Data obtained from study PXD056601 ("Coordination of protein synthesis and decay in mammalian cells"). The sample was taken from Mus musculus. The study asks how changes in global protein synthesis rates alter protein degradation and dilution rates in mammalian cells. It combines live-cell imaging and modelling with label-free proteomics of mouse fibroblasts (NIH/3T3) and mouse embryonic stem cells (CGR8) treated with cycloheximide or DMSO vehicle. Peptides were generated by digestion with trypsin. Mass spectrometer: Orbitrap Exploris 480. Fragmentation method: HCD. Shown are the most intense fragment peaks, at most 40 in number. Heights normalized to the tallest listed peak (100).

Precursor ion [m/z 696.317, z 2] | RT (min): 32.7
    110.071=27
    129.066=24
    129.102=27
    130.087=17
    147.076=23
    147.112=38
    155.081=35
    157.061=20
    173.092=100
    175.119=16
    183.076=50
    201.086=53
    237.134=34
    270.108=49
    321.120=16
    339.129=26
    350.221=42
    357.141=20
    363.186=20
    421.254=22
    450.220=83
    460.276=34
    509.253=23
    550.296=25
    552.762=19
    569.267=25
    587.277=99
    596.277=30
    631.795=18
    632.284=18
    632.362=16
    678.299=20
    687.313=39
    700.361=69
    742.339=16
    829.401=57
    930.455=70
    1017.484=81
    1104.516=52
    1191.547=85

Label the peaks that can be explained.
147.112 = y1 | 363.186 = y3 | 450.220 = y4 | 587.277 = y5 | 700.361 = y6 | 829.401 = y7 | 930.455 = y8 | 1017.484 = y9 | 1104.516 = y10 | 552.762 = y10++ | 1191.547 = y11 | 596.277 = y11++ | 631.795 = y12++ | 201.086 = b2 | 129.102 = y1-H2O | 130.087 = y1-NH3 | 569.267 = y5-H2O | 183.076 = b2-H2O | 270.108 = b3-H2O | 357.141 = b4-H2O | 173.092 = a2 | 687.313 = precursor-H2O++ | 110.071 = immonium H

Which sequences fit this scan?
EASSSTELHSSEK
Chance of being right: 0.99

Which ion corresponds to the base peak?
What appears at m/z 173.092 is a2, namely the first 2 residues (EA), charge 1+, minus CO.

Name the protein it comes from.
1-phosphatidylinositol 4,5-bisphosphate phosphodiesterase gamma-1 (Plcg1, Q62077), residues 537 to 549.

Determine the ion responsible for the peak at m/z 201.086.
At m/z 201.086 the ion is b2, which denotes the first 2 residues (EA), charge 1+.

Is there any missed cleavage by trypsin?
Missed sites: 0.